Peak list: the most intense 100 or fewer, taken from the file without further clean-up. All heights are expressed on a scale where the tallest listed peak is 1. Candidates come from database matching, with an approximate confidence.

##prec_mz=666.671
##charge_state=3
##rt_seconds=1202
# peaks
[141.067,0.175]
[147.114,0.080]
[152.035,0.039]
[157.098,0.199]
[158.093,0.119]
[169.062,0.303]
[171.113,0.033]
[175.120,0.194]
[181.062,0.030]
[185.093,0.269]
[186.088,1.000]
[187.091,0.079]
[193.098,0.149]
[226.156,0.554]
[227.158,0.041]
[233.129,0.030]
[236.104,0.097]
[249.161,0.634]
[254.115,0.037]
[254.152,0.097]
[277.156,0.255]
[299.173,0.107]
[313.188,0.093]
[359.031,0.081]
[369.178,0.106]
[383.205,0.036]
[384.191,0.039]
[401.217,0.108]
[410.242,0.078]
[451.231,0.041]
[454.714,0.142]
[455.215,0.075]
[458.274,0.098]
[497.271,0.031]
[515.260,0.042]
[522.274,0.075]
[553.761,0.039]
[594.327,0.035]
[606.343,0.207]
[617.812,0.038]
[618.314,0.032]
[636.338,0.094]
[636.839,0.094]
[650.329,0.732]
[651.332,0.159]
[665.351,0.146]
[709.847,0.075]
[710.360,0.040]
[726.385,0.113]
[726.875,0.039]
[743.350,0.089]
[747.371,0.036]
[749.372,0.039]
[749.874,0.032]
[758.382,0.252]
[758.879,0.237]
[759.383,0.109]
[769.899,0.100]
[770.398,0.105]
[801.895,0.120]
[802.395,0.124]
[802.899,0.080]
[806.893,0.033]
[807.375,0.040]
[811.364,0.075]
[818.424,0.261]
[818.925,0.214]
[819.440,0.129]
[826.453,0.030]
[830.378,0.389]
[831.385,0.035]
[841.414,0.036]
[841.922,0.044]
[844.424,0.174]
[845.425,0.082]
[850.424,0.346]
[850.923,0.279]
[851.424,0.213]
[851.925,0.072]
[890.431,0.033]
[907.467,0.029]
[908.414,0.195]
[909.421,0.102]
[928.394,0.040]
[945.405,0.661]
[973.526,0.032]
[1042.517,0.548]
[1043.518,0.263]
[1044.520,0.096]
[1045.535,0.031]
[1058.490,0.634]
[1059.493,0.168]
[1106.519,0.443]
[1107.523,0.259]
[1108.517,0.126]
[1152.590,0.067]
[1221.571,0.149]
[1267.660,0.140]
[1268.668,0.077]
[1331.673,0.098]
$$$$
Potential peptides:
- ANLPSPSPKPTPSSDM(+15.99)TVR (prob. 99%)
Chemical formula: C84H140N24O30S; Calculated monoisotopic mass: 1996.9888 Da; Bond coverage: 11 of 18; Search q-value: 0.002; From protein: Arf-GAP with SH3 domain, ANK repeat and PH domain-containing protein 1 (ASAP1, Q9ULH1); Protein's organism: Homo sapiens; Peptide ends: one end was not made by the enzyme; Order not shown by the fragments: A1-N2, P6-S7, P10-T11, S13-D15, M16-V18
Peak identities:
mz,ion
158.09,a2
169.06,b2-NH3
175.12,y1
186.09,b2
187.09,b2 isotope
299.17,b3
313.19,internal-SPK
369.18,internal-PSPS
410.24,internal-PSPK
454.71,y8^2
455.22,y8^2 isotope
458.27,y4-CH4SO
522.27,y4
553.76,y10^2
594.33,b12^2
617.81,y11^2
618.31,y11^2 isotope
726.39,y14-CH4SO^2
747.37,b8-NH3
749.37,y14-H2O^2
749.87,y14-H2O^2 isotope
758.38,y14^2
758.88,y14^2 isotope
759.38,y14^2 2nd isotope
769.90,y15-CH4SO^2
770.40,y15-CH4SO^2 isotope
801.90,y15^2
802.40,y15^2 isotope
802.90,y15^2 2nd isotope
811.36,y7
818.42,y16-CH4SO^2
818.93,y16-CH4SO^2 isotope
841.41,y16-H2O^2
841.92,y16-H2O^2 isotope
844.42,y8-CH4SO
845.43,y8-CH4SO isotope
850.42,y16^2
850.92,y16^2 isotope
851.42,y16^2 2nd isotope
851.93,y16^2 3rd isotope
908.41,y8
909.42,y8 isotope
1042.52,y10-CH4SO
1043.52,y10-CH4SO isotope
1044.52,y10-CH4SO 2nd isotope
1106.52,y10
1107.52,y10 isotope
1108.52,y10 2nd isotope
1331.67,y12

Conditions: Sample source (organism): Homo sapiens. Experimental condition: strain: HEK293T; material: mitochondrial lysate pull-down; treatment: bait: TRAP1 E115A/R402A (low ATPase). Digestion of the proteins employed trypsin. How were the spectra acquired? On Q Exactive, using HCD.